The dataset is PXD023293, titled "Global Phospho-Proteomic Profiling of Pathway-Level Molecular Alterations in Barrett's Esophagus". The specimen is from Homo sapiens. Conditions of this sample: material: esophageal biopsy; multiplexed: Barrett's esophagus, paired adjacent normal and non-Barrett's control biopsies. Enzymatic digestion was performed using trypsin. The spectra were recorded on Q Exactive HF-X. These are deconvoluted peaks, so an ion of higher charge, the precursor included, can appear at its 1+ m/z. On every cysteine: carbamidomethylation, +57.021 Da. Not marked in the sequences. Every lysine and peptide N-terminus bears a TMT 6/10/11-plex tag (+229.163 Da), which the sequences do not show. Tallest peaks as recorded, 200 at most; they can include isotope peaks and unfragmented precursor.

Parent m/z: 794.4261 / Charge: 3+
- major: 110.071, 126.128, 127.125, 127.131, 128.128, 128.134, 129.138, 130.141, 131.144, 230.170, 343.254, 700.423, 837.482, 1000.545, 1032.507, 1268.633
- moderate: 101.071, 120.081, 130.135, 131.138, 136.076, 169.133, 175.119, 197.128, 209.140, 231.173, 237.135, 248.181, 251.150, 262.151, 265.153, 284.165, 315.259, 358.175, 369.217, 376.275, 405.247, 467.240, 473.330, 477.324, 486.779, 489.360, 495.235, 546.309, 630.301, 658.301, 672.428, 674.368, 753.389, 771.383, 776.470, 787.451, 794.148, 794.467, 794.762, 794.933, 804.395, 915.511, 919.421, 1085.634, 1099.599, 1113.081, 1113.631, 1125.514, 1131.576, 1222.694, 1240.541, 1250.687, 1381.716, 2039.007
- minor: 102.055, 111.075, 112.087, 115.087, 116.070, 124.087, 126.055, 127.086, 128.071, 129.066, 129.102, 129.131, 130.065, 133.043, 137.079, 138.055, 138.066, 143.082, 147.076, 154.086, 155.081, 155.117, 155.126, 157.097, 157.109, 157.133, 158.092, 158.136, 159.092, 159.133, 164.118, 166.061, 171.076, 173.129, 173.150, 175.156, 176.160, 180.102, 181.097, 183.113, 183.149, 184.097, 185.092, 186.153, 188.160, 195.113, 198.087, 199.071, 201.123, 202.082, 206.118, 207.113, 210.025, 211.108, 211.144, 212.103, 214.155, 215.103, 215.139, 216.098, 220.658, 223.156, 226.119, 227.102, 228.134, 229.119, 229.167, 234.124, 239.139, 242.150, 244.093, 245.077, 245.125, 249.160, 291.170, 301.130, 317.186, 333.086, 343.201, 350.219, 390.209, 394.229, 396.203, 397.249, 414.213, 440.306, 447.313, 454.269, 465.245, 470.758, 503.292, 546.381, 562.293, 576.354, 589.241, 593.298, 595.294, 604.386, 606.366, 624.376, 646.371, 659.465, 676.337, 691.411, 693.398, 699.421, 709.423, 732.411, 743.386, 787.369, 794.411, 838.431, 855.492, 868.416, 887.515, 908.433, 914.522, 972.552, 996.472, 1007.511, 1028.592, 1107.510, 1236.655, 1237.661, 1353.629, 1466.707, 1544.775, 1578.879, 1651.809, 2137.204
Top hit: IPPYHYIHVLDQNSNVSR
Conf.: secure, 99%
Lower-ranked matches: none
Modifications: only the fixed ones
Formula: C105[13C]4H166N29[15N]O30
Intensity explained: 69%
Source protein: Major vault protein (MVP, Q14764)
Location: 10-27
Taxon: Homo sapiens
Observed mass: 2380.256 Da
Residues the ladder does not order: P3-Y4, S14-V16
Annotation: y1+ +R = 175.119, y2+ +S = 262.151, y5+ +SNV = 562.293, y6+ +N = 676.337, y7+ +Q = 804.395, y8+ +D = 919.421, y9+ +L = 1032.507, y10+ +V = 1131.576, y11+ +H = 1268.633, y12+ +I = 1381.716, y13+ +Y = 1544.775, y17+ = 2039.007, b1+ +I = 343.254, b2+ +P = 440.306, b4+ +PY = 700.423, b5+ +H = 837.482, b6+ +Y = 1000.545, b7+ +I = 1113.631, b8+ +H = 1250.687, y1-H2O+ = 157.109, y1-NH3+ = 158.092, y2-NH3+ = 245.125, y7-NH3+ = 787.369, a1+ = 315.259, a4+ = 672.428, a6+ = 972.552, a7+ = 1085.634, a8+ = 1222.694, int(PP) = 195.113, int(LD-CO) = 201.123, int(NS) = 202.082, int(HV-CO) = 209.140, int(DQ-CO) = 216.098, int(IH-CO) = 223.156, int(LD) = 229.119, int(HV) = 237.135, int(DQ) = 244.093, int(IH) = 251.150, int(YH) = 301.130, int(IHV) = 350.219, int(PPY) = 358.175, int(HYI) = 414.213, int(HVLD) = 465.245, int(PPYH) = 495.235, int(PPYHY) = 658.301, int(PPYHYI) = 771.383, imm. Q = 101.071, imm. H = 110.071, imm. R-NH3 = 112.087, imm. Y = 136.076, cleaved tag = 230.170, tag reporter = 126.128, tag reporter = 127.125, tag reporter = 127.131, tag reporter = 128.128, tag reporter = 128.134, tag reporter = 129.131, tag reporter = 129.138, tag reporter = 130.135, tag reporter = 130.141, tag reporter = 131.138, tag reporter = 131.144, imm. H M+1 = 111.075, imm. Y M+1 = 137.079, cleaved tag M+1 = 231.173